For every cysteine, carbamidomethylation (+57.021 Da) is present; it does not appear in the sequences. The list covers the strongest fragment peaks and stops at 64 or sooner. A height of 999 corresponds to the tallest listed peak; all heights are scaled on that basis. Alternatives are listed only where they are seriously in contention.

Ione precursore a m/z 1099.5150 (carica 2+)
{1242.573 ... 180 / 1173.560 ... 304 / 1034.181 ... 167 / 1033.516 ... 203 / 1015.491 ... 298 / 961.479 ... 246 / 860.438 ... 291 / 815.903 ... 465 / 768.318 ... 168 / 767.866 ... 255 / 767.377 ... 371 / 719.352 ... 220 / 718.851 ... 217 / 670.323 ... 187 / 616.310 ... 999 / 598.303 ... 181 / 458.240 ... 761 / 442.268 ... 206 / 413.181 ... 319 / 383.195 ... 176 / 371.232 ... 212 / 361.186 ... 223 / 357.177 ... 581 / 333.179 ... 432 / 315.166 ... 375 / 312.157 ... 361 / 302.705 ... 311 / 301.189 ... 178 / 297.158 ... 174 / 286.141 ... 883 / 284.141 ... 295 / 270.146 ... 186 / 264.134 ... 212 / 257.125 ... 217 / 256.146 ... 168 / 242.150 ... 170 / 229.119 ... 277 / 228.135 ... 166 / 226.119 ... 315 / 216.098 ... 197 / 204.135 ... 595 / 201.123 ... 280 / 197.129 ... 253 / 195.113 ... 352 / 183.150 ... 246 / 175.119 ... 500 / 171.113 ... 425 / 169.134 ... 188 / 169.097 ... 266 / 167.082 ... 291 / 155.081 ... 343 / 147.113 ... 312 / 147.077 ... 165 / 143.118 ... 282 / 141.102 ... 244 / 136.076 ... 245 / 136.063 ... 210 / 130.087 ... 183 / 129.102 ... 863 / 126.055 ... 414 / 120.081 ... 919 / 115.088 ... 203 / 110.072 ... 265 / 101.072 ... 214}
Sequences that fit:
#1 GLDLAPPPPS(+79.97)PDTPFPWEGK	0.98
Formula: C100H145N22O32P
Precursor mass error: +1.0 ppm
Matched intensity: 45%
Cleavages seen: 9 of 19
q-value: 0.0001
From protein: tRNA pseudouridine(55) synthase (NCU04153, Q1K7K6)
Measured neutral mass: 2197.015 Da
Stretches of unproven order: G1-L2, L4-S10, P11-D12, P14-F15, P16-W17
Fragment ions:
mz,ion
120.081,F immonium
129.102,y(1)-H2O
130.087,y(1)-NH3
143.118,a(2)
147.113,y(1)
171.113,b(2)
204.135,y(2)
286.141,b(3)
315.166,y(3)-H2O
333.179,y(3)
413.181,int PWE
598.303,y(5)-H2O
616.310,y(5)
670.323,y(12)-H3PO4²⁺
718.851,y(13)-H3PO4²⁺
719.352,y(13)-H3PO4²⁺ iso1
767.377,y(14)-H3PO4²⁺
815.903,y(15)-H3PO4²⁺
860.438,y(7)
961.479,y(8)
1173.560,y(10)
1242.573,y(11)-H3PO4

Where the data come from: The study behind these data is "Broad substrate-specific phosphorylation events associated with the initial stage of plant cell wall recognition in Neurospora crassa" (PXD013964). The specimen is from Neurospora crassa. Conditions of this sample: strain: FGSC 2489; genotype: wild type; medium: Vogel's salts, pre-grown on 2% sucrose; treatment: glucomannodextrins; dose: 2 mM; time: 2 minute; extract: IMAC phosphopeptide enrichment. Enzymatic digestion was performed using trypsin. Spectrometer: Q Exactive.